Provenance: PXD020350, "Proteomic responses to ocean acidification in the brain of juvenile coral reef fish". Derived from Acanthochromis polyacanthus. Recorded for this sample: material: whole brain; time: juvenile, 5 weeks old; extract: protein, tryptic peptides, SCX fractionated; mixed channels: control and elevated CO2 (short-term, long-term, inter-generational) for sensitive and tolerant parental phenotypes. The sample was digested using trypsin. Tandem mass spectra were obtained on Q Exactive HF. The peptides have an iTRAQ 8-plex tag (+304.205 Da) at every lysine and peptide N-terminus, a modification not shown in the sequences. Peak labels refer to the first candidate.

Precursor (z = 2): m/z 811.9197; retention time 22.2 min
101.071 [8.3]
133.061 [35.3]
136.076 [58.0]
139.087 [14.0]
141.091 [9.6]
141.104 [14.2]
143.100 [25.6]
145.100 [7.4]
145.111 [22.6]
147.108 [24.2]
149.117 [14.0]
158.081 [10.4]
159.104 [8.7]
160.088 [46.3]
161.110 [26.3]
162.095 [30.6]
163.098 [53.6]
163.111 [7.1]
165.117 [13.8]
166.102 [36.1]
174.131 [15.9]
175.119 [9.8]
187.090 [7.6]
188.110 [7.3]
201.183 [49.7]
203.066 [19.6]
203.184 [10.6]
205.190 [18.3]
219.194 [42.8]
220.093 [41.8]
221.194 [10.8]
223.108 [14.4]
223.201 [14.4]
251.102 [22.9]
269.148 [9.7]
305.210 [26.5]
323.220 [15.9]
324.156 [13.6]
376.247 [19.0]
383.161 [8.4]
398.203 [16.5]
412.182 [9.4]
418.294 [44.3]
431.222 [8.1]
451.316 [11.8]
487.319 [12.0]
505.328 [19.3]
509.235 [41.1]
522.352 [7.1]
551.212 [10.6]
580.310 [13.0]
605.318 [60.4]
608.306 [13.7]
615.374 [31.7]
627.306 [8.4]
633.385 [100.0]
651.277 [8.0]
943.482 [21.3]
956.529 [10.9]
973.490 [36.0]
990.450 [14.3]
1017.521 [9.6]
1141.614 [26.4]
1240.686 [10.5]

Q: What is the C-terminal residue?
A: Asparagine, written N.

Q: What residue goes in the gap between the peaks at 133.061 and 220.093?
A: The residue mass of serine (S) is 87.032, which matches the gap of 87.032.

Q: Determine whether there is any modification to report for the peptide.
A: No, none.

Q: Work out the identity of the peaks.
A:
- y(1) +N, 133.061
- y(2) +S, 220.093
- y(3) +Y, 383.161
- y(9), 990.450
- b(1) +L, 418.294
- b(2) +S, 505.328
- b(3) +Q, 633.385
- b(6) +PPE, 956.529
- b(8) +GQ, 1141.614
- b(9) +V, 1240.686
- y(2)-NH3, 203.066
- b(2)-H2O, 487.319
- b(3)-H2O, 615.374
- int. PPE, 324.156
- int. PEGQ, 412.182
- int. PPEGQ, 509.235
- int. PPEGQV, 608.306
- immonium Q, 101.071
- immonium Y, 136.076
- intact tag, 305.210

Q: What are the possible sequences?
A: LSQPPEGQVYSN
Confidence: near certain
Other possibilities: none in contention

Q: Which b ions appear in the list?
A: b1, b2, b3, b6, b8 and b9.

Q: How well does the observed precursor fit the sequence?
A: Compared with the calculated m/z (811.9200), the error amounts to -0.4 ppm.